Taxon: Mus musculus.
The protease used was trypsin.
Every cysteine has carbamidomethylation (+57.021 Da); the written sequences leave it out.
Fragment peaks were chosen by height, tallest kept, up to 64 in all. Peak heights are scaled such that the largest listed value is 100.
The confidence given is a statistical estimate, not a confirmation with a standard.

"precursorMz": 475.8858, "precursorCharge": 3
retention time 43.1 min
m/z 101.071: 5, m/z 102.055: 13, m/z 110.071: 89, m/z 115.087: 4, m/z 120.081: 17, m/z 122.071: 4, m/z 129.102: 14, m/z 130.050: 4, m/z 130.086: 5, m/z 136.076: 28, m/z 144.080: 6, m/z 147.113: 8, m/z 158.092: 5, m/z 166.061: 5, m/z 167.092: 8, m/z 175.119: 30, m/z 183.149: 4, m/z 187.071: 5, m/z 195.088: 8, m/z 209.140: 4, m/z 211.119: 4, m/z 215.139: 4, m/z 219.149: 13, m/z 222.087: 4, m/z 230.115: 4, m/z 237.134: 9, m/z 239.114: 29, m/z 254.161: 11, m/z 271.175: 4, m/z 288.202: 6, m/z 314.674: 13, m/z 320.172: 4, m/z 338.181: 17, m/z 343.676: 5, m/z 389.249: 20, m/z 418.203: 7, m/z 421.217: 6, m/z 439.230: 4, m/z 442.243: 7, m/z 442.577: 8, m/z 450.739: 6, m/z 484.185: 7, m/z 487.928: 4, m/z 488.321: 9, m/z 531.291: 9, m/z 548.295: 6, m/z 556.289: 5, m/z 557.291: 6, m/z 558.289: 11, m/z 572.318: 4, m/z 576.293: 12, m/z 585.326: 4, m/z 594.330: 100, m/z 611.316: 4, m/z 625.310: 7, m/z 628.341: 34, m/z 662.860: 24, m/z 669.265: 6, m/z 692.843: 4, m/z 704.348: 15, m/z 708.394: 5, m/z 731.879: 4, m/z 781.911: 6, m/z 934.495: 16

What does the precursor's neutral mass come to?
Subtract 1.00728 from the m/z and multiply the result by 3: 1424.636 Da.

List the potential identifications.
CPPEQGEPLNER - 99%

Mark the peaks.
Q immonium = 101.07, E immonium = 102.06, y1-NH3 = 158.09, y1 = 175.12, y5^2 = 314.67, y3 = 418.20, b4 = 484.19, y4 = 531.29, y5-NH3 = 611.32, y5 = 628.34, b6 = 669.27
Probable co-eluting peptide: THVTHHPRPEGYVTLR/4 at m/z 475.75, with b2 = 239.11, y2 = 288.20, b3 = 338.18, y3 = 389.25, b4 = 439.23, y4 = 488.32, y8 = 934.50